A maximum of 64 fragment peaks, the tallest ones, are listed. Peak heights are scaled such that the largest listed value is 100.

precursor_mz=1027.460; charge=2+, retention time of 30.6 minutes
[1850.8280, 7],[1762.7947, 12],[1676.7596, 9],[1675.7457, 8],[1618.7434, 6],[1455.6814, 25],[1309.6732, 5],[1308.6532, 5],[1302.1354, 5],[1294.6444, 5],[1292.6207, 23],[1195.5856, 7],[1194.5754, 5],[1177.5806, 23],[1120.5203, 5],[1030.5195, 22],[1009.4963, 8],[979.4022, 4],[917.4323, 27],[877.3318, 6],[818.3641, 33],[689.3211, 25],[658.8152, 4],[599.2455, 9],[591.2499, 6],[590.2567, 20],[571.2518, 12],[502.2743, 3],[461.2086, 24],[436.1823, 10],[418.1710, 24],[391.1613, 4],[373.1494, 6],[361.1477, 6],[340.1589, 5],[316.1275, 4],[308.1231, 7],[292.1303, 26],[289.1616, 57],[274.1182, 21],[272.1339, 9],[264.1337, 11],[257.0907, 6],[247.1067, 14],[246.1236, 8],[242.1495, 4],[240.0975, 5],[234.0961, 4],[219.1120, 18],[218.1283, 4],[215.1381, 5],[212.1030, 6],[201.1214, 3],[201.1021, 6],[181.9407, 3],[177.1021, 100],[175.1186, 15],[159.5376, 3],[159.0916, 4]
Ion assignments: [(175.12, "y1"), (289.16, "y2"), (461.21, "y4"), (590.26, "y5"), (689.32, "y6"), (818.36, "y7"), (917.43, "y8"), (1030.52, "y9"), (1177.58, "y10"), (1292.62, "y11"), (1455.68, "y12"), (1618.74, "y13"), (1675.75, "y14"), (1762.79, "y15"), (292.13, "b2"), (436.18, "b4"), (599.25, "b5"), (877.33, "b7"), (272.13, "y2-NH3"), (274.12, "b2-H2O"), (361.15, "b3-H2O"), (418.17, "b4-H2O"), (177.10, "a1"), (264.13, "a2"), (571.25, "a5"), (308.12, "SGY internal"), (1676.76, "y14 isotope")]
Candidate: [Carbamidomethyl]-FSSGYYDFLVEVEGDNR
Confidence in the match: 0.70
Other candidates: none close

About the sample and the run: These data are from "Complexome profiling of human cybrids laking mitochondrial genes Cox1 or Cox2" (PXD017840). The analysed material came from Homo sapiens. Conditions of this sample: run type: fraction series; strain: 143B osteosarcoma-derived cybrid; genotype: lacking mitochondrial MT-CO2 (Cox2); extract: blue-native gel slice, in-gel tryptic digest; fraction: 30. Peptides were generated by digestion with trypsin. The instrument was Q Exactive, and the fragmentation method was HCD.